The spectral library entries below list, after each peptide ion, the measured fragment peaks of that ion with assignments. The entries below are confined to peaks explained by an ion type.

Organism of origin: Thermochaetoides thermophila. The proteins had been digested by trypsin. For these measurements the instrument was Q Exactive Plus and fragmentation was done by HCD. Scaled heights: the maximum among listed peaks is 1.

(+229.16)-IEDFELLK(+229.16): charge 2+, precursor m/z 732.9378
[120.080, 0.08] <Imm-F>, [230.170, 0.96] <intact tag>, [315.258, 0.25] <a(1)>, [343.253, 0.46] <b(1)>, [376.275, 0.76] <y(1)>, [444.301, 0.06] <a(2)>,
[472.296, 0.27] <b(2)>, [489.358, 0.37] <y(2)>, [587.322, 1.00] <b(3)>, [602.443, 0.33] <y(3)>, [723.932, 0.18] <p-H2O 2+>, [835.436, 0.12] <a(5)>,
[863.433, 0.64] <b(5)>, [878.553, 0.72] <y(5)>, [948.519, 0.11] <a(6)>, [976.517, 0.60] <b(6)>, [993.581, 0.33] <y(6)>, [1089.601, 0.49] <b(7)>,
[1122.620, 0.64] <y(7)>
Confidence in the match: secure, 99%

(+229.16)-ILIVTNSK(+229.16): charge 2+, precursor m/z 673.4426
[230.170, 1.00] <intact tag>, [315.259, 0.31] <a(1)>, [343.253, 0.64] <b(1)>, [376.275, 0.28] <y(1)>, [456.338, 0.47] <b(2)>, [463.307, 0.13] <y(2)>,
[569.421, 0.42] <b(3)>, [577.350, 0.16] <y(3)>, [660.390, 0.10] <y(4)-H2O>, [664.440, 0.10] <p-H2O 2+>, [664.934, 0.13] <p-NH3 2+>, [668.491, 0.25] <b(4)>,
[678.398, 0.40] <y(4)>, [769.537, 0.09] <b(5)>, [777.467, 0.48] <y(5)>, [890.549, 0.34] <y(6)>, [1003.635, 0.49] <y(7)>
Confidence in the match: secure, 99%